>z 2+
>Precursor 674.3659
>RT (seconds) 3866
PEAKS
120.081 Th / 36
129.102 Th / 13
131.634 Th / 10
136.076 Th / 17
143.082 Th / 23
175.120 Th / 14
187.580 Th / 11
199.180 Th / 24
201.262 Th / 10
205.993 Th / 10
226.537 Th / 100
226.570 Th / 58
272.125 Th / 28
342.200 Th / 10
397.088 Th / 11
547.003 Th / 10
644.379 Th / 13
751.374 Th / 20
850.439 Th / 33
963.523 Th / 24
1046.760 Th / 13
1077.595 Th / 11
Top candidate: AAEILVAEQFTR, 0.99
Mass error: -1.6 ppm
Share of listed intensity explained: 36%
Marked peaks:
| m/z | ion |
|---|---|
| 120.081 | imm(F) |
| 850.439 | y7 |
| 272.125 | b3 |
| 963.523 | y8 |
| 143.082 | b2 |
| 751.374 | y6 |
| 175.120 | y1 |

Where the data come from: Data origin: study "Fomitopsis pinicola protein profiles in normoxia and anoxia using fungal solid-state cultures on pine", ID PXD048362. Sample from Fomitopsis pinicola. Peptides were produced with trypsin as the protease. Data were collected on Orbitrap Exploris 480.